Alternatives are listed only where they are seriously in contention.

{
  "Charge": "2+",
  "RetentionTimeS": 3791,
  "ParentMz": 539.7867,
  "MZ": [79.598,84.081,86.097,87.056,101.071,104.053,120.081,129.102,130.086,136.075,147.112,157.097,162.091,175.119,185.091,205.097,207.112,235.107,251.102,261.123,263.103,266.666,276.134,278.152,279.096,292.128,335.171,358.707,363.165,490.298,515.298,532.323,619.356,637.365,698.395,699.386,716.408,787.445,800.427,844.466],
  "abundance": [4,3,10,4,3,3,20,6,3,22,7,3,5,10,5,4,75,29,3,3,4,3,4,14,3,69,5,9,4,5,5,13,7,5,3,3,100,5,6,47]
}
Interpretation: SFGAPSPLFR, 0.99
Modified residues: none
Elemental formula: C51H75N13O13
Share of listed intensity explained: 80%
Cleavages seen: 6 of 9
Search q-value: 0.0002
Taxon: Segatella baroniae
Observed mass: 1077.559 Da
Explained peaks: [(86.097, "imm. L/I"), (120.081, "imm. F"), (157.097, "int. PS-CO"), (175.119, "y1"), (185.091, "int. PS"), (205.097, "int. FG"), (207.112, "a2"), (235.107, "b2"), (276.134, "int. FGA"), (292.128, "b3"), (335.171, "a4"), (358.707, "y6(2+)"), (363.165, "b4"), (515.298, "y4-NH3"), (532.323, "y4"), (619.356, "y5"), (698.395, "y6-H2O"), (699.386, "y6-NH3"), (716.408, "y6"), (787.445, "y7"), (844.466, "y8")]

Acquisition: Sample: Segatella baroniae B14. Conditions of this sample: strain: B14; material: cells; medium: M2-B. The proteins were cleaved with trypsin. The mass spectrometer used was Q Exactive HF, with HCD as the fragmentation method.